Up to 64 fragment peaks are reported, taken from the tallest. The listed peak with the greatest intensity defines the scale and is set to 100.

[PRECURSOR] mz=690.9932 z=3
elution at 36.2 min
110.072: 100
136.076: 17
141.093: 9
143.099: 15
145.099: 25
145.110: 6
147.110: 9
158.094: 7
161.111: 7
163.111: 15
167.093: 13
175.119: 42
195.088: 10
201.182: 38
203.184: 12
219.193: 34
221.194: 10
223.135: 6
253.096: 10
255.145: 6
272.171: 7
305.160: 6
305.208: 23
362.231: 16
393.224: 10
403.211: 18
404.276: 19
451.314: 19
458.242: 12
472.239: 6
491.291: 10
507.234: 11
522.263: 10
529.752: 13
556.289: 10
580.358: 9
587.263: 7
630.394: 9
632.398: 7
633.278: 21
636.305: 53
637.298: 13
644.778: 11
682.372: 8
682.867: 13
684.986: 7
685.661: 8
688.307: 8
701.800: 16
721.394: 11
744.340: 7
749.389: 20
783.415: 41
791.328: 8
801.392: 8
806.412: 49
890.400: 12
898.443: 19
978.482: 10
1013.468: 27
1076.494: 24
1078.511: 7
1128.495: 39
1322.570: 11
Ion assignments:
y1 +R: 175.119
y3 +AF: 393.224
y4 +Y: 556.289
y7 +GGL: 783.415
y8 +D: 898.443
y9 +D: 1013.468
y9²⁺: 507.234
y10 +D: 1128.495
y11²⁺ +H: 633.278
y12 +G: 1322.570
b1 +(+304.21)-G: 362.231
b2 +C(+57.02): 522.263
b3 +N: 636.305
b4 +L: 749.389
b5 +G: 806.412
b6²⁺ +H: 472.239
b7²⁺ +D: 529.752
b8²⁺ +D: 587.263
b9²⁺ +D: 644.778
b11²⁺ +GG: 701.800
y1-NH3: 158.094
y2-NH3: 305.160
a4: 721.394
precursor-H2O³⁺: 684.986
int. GH-CO: 167.093
int. GH: 195.088
imm H: 110.072
imm Y: 136.076
Best candidate: (+304.21)-GC(+57.02)NLGHDDDGGLYAFR - 99%
PTMs: an iTRAQ 8-plex tag on the N-terminus and carbamidomethylation on C2
Formula: C81[13C]7H131N26[15N]O29S
Calculated mass: 2069.9532 Da
Precursor mass error: +2.2 ppm
Cleavages seen: 13 of 15
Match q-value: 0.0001
Source protein: Peptidase S1 and S6 chymotrypsin/Hap (C7M84_019260, A0A3R7QBX6)
Residues: 72-87
Species: Penaeus vannamei
Neutral mass: 2069.958 Da
Residues the ladder does not order: A14-F15

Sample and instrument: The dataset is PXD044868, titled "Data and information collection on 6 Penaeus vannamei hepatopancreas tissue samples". The sample was taken from Penaeus vannamei. The sample: material: hepatopancreas; treatment: white spot syndrome virus infection; time: 12 h post infection. Protease: trypsin. Instrument for these spectra: Q Exactive HF.